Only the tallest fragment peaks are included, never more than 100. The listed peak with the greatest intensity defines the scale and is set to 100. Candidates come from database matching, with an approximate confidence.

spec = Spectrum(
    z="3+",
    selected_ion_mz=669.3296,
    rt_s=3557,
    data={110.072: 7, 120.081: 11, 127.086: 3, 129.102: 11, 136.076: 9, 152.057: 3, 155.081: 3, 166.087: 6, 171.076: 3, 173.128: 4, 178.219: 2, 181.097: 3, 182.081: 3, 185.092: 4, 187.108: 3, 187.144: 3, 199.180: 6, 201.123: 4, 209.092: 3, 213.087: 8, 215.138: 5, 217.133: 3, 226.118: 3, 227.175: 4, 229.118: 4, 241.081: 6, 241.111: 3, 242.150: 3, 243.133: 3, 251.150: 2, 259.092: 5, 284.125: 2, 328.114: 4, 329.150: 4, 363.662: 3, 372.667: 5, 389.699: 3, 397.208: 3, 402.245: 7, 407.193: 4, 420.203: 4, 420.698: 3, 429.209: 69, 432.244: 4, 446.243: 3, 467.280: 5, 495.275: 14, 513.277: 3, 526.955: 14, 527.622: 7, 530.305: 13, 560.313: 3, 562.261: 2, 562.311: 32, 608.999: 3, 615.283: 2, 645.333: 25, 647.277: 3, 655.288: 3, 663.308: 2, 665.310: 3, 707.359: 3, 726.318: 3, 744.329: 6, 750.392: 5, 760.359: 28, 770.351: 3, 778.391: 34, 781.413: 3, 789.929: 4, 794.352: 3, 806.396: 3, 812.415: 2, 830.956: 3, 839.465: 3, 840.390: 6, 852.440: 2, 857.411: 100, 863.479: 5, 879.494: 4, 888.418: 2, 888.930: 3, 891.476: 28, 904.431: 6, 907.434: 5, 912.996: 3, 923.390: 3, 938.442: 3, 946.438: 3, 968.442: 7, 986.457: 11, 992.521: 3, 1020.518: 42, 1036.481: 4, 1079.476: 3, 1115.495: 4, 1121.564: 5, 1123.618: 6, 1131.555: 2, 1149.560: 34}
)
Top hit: LLMHPDALEEPDDQNRI
Certainty: confident, 99%
Modified residues: none | Molecular formula: C85H136N24O30S | Intensity explained: 67% | Backbone bonds with an ion: 11 of 16 | Protein match: Low affinity immunoglobulin gamma Fc region receptor II-b (FCGR2B, P31994) | Position in protein: 294-310 | Species: Homo sapiens | Measured neutral mass: 2004.967 Da | Stretches of unproven order: M3-H4, P5-D6, N15-I17
Peak annotations:
402.245,y3+
530.305,y4+
645.333,y5+
760.359,y6+
857.411,y7+
429.209,y7++
986.457,y8+
1115.495,y9+
227.175,b2+
495.275,b4+
707.359,b6+
778.391,b7+
389.699,b7++
891.476,b8+
446.243,b8++
1020.518,b9+
1149.560,b10+
513.277,y4-NH3+
840.390,y7-NH3+
420.203,y7-H2O++
420.698,y7-NH3++
968.442,y8-H2O+
1131.555,b10-H2O+
794.352,b14-NH3++
199.180,a2+
467.280,a4+
750.392,a7+
863.479,a8+
992.521,a9+
1121.564,a10+
185.092,int(PD-CO)
213.087,int(PD)
215.138,int(LE-CO)
241.081,int(EE-H2O)
243.133,int(LE)
259.092,int(EE)
284.125,int(PDA)
328.114,int(PDD)
397.208,int(PDAL)
726.318,int(PDDQNR)
110.072,H immonium

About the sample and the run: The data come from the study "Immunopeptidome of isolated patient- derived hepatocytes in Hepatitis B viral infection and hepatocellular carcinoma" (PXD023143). Species: Homo sapiens. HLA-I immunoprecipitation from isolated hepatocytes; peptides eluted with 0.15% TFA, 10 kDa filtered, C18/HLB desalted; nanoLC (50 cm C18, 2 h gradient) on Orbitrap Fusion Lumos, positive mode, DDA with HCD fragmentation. Conditions of this sample: extract: HLA-I bound peptides (immunoprecipitation). Protease treatment was omitted before the peptides were measured. Acquisition details: instrument Orbitrap Fusion Lumos, fragmentation HCD.